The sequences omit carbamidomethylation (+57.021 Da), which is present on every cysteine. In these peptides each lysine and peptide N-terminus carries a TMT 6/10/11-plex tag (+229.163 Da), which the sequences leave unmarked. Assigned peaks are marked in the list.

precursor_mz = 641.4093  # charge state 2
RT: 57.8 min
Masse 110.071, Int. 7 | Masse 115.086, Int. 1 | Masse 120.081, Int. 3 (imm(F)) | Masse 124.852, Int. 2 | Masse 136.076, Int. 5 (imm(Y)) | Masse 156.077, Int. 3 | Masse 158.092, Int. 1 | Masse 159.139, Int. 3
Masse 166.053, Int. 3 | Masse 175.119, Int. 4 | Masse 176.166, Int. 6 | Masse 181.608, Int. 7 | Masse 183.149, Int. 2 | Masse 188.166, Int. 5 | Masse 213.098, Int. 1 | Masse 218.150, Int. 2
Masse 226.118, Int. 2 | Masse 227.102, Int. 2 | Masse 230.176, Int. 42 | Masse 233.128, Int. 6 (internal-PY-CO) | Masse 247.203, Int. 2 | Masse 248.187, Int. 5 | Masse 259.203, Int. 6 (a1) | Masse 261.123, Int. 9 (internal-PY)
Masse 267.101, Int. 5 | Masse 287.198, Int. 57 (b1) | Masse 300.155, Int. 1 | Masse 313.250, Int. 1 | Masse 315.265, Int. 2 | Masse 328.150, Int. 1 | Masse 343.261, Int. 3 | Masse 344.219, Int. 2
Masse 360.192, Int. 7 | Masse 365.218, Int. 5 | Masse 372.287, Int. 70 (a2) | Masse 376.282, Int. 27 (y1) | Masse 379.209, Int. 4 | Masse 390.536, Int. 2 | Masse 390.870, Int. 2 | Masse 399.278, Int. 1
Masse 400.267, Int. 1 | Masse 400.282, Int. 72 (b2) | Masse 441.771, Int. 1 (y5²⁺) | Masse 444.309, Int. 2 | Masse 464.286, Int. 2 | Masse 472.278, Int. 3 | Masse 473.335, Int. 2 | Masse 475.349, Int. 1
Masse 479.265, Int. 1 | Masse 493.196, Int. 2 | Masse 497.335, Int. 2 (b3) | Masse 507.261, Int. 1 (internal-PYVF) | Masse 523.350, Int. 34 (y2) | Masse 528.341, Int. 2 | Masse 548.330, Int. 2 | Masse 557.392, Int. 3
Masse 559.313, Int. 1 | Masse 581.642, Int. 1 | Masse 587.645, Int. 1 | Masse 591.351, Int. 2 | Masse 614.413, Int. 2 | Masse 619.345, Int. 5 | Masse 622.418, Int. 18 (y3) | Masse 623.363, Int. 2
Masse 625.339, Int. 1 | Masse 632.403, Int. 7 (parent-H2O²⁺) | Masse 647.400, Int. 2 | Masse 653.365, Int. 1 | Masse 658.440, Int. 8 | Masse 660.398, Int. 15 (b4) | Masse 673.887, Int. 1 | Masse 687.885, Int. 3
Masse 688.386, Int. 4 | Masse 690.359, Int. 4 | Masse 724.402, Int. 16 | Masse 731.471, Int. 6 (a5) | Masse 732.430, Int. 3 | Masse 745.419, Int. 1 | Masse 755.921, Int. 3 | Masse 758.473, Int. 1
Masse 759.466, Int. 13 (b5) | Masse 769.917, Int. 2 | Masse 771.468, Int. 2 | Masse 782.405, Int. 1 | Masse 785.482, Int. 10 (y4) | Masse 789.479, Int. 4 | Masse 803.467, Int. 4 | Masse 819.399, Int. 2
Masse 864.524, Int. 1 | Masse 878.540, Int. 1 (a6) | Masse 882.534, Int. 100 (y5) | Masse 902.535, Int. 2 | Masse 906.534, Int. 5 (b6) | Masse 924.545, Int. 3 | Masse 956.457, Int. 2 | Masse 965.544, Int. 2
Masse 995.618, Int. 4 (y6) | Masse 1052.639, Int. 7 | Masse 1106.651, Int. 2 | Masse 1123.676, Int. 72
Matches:
#1 GIPYVFK	confident
Modified residues: only the fixed ones; Error: +11.1 ppm; Share of listed intensity explained: 59%; Cleavages seen: 6 of 6; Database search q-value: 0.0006; Source protein: 2-dehydro-3-deoxyphosphooctonate aldolase (kdsA, Q8XDE7); Residues: 49-55; Protein's organism: Escherichia coli; Peptide ends: one end was not made by the enzyme; Order taken from the database: none

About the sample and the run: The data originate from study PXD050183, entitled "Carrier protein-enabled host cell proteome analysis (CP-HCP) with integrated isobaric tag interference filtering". This sample is of Escherichia coli origin. Enzymatic digestion was performed using trypsin. Note that the data were acquired on Orbitrap Fusion with HCD fragmentation.